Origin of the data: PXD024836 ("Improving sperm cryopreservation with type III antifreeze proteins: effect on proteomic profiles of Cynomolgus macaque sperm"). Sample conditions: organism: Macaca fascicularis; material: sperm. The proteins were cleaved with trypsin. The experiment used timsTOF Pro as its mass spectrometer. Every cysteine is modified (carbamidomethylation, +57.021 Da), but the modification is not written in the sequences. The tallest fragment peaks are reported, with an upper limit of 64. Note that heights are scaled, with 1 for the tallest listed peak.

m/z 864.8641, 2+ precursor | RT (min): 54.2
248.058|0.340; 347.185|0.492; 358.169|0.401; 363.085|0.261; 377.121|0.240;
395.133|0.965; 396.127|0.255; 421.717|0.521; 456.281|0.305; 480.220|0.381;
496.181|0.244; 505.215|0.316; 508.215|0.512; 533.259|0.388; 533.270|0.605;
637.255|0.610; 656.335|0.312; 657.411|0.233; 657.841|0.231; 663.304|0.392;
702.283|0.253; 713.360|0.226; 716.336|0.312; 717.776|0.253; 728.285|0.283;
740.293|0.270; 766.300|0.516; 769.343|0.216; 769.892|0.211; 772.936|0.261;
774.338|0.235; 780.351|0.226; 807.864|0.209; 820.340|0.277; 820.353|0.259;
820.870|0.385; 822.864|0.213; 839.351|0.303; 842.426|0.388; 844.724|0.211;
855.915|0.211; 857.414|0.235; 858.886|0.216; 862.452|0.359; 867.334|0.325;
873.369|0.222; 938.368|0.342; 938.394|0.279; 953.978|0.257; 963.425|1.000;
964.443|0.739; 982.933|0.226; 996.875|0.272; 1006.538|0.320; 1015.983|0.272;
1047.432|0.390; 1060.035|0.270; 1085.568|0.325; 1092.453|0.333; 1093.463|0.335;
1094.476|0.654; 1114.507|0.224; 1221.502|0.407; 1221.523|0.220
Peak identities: 347.19 -> y3, 533.27 -> y4, 963.43 -> y8, 1092.45 -> y9, 1221.52 -> y10, 395.13 -> b3, 508.22 -> b4, 637.26 -> b5, 766.30 -> b6, 867.33 -> b7, 938.39 -> b8, 774.34 -> y6-NH3, 377.12 -> b3-H2O, 480.22 -> a4, 839.35 -> a7, 1093.46 -> y9 isotope
First choice: SCFLEETAEEWAEK
Reliability: 0.80
Alternatives: something unlisted (0.20)
Precursor neutral mass: 1727.714 Da